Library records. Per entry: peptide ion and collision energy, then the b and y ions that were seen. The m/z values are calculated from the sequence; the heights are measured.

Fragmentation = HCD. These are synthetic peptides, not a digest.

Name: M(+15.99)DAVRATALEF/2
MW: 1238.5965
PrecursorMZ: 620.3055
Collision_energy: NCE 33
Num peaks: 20
166.086 999 y1
263.070 223 b2
295.129 118 y2
330.660 26 b6^2+
334.107 184 b3
381.184 237 b7^2+
416.703 368 b8^2+
433.175 26 b4
473.245 66 b9^2+
537.766 26 b10^2+
589.276 53 b5
660.313 39 b6
761.361 158 b7
807.436 92 y7
832.398 973 b8
906.504 79 y8
945.482 880 b9
977.541 92 y9
1074.525 355 b10
1092.568 39 y10

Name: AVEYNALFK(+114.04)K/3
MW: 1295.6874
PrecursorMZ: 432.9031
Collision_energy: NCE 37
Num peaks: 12
147.113 150 y1
171.113 579 b2
300.155 220 b3
389.251 939 y2
463.219 50 b4
536.319 999 y3
577.262 60 b5
648.299 70 b6
649.403 270 y4
720.440 190 y5
834.483 110 y6
997.547 20 y7

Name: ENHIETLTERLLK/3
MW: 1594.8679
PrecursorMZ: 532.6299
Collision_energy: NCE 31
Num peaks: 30
147.113 729 y1
187.144 60 y3^2+
244.093 120 b2
260.197 170 y2
265.195 120 y4^2+
329.716 40 y5^2+
362.667 30 b6^2+
373.281 40 y3
380.240 250 y6^2+
381.152 460 b3
419.209 100 b7^2+
436.782 130 y7^2+
487.306 270 y8^2+
494.236 160 b4
529.382 120 y4
551.827 500 y9^2+
608.369 719 y10^2+
612.304 230 b10^2+
623.278 160 b5
658.425 330 y5
668.846 380 b11^2+
676.898 779 y11^2+
724.326 290 b6
725.388 320 b12^2+
733.920 60 y12^2+
759.472 999 y6
872.556 170 y7
973.604 120 y8
1102.647 140 y9
1215.731 30 y10

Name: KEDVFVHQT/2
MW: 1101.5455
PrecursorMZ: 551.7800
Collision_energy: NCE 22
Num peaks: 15
248.124 220 y2
258.145 40 b2
373.172 70 b3
385.183 240 y3
428.222 90 b7^2+
472.240 80 b4
484.251 90 y4
492.251 999 b8^2+
619.309 50 b5
631.320 140 y5
718.377 200 b6
730.388 80 y6
845.415 180 y7
855.436 420 b7
974.458 290 y8